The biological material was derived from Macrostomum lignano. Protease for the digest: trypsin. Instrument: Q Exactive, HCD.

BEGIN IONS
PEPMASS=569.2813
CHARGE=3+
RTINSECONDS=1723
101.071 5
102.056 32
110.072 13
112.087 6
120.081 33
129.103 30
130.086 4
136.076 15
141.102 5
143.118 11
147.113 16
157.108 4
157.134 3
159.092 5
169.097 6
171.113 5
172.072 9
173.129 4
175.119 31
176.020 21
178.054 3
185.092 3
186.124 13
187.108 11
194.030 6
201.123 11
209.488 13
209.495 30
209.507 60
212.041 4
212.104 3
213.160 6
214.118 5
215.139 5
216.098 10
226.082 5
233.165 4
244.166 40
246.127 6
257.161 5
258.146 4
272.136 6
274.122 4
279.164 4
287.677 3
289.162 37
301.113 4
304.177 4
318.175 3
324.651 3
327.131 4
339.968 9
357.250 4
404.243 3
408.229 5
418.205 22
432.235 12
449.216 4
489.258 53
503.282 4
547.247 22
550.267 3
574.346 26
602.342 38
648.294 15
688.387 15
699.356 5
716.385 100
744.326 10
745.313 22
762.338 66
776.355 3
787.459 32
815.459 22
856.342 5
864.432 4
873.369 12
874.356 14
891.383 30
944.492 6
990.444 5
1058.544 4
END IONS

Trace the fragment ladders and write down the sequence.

Precursor m/z 569.2813 at 3+ works out to 1704.822 Da neutral mass.

y series, read from the C-terminus, starting from water plus a proton (19.018):
y1 175.119: +156.101 = R
y2 289.162: +114.043 = N
y3 418.205: +129.043 = E
y4 547.247: +129.042 = E
y5 648.294: +101.047 = T
y6 762.338: +114.044 = N
y7 891.383: +129.045 = E
y8 990.444: +99.061 = V
MH+ minus the last y ion: 715.39 = a gap (residues unknown)

b-ion series, N-terminus onward, starting at 1.007 (a proton):
b2 304.177: +303.170 = possibly F + R (order not shown)
b3 432.235: +128.058 = Q
b4 489.258: +57.023 = G
b5 602.342: +113.084 = L/I
b6 716.385: +114.043 = N
b7 815.459: +99.074 = V
b8 944.492: +129.033 = E
b9 1058.544: +114.052 = N

Sequence with mass gaps: <303.170>QGLNVENTEENR. Read L as L or I.

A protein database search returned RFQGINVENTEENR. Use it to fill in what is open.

303.170 = RF (calculated 303.170)
The whole peptide comes to 1704.818 Da, against 1704.822 measured.

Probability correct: 99%
Explained peaks: b6 716.385; y6 762.338; b4 489.258; b5 602.342; y2 289.162; F immonium 120.081; a7 787.459; E immonium 102.056; y1 175.119; y7 891.383; a5 574.346; y3 418.205; b7 815.459; y4 547.247; y6-NH3 745.313; y5 648.294; a6 688.387; y7-NH3 874.356; internal-NV-CO 186.124; y7-H2O 873.369; b3 432.235; internal-GI-CO 143.118; internal-NT 216.098; y6-H2O 744.326; y2-NH3 272.136; R-NH3 immonium 112.087; b8 944.492; internal-GI 171.113; b6-NH3 699.356; internal-NV 214.118; y8 990.444; Q immonium 101.071; b7 2+ 408.229; b9 1058.544; b2 304.177; y1-H2O 157.108; y5 2+ 324.651; a3 404.243